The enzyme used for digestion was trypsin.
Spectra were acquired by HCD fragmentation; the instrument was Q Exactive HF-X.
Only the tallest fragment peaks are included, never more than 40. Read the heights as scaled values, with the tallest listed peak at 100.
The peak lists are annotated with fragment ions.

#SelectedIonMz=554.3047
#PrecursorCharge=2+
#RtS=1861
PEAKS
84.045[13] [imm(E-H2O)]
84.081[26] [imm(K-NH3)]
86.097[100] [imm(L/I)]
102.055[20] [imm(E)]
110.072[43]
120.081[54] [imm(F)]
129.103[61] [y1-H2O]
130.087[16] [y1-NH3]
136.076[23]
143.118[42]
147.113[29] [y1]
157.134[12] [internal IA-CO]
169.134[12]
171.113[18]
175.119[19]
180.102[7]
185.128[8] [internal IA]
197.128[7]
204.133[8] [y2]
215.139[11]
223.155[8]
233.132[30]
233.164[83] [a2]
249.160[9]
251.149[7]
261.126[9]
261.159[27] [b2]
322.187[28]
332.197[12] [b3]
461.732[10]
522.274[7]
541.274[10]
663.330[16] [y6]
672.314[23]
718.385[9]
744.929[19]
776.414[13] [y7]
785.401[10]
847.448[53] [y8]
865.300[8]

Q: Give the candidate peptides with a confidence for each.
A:
  FIALSDKEGK (very strong, 99%)